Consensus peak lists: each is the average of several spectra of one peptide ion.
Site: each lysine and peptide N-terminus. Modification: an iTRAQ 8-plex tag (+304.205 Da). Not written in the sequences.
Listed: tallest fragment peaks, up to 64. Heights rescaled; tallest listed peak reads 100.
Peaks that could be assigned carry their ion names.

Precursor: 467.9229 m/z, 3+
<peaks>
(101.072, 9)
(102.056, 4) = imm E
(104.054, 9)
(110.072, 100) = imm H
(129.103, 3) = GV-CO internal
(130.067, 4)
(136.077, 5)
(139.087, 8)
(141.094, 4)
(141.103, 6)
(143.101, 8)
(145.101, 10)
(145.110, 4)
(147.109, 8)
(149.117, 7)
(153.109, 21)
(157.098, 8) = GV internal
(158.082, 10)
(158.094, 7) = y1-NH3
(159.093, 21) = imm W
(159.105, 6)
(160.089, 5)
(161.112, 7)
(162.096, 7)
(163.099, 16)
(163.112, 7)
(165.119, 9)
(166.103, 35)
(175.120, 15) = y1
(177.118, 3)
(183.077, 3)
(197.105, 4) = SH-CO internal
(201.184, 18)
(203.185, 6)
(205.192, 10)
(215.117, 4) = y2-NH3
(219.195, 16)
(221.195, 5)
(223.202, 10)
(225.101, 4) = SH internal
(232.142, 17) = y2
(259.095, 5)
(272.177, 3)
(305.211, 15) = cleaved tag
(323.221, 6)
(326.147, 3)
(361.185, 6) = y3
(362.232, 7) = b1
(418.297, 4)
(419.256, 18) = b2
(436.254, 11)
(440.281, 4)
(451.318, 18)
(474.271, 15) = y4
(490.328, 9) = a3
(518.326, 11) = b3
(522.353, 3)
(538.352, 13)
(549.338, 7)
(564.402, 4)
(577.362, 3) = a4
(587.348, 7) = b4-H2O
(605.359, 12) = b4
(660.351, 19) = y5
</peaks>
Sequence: GGVSHWLEGR
Reliability: 99%
Modifications: only the fixed ones
Formula: C55[13C]7H96N19[15N]O17
Monoisotopic mass: 1400.7468 Da
Explained intensity: 46%
Bond coverage: 9 of 9
Species: Escherichia coli
Residues whose order the peaks leave open: none

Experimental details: Taxonomy: Escherichia coli. Fragmentation method: HCD.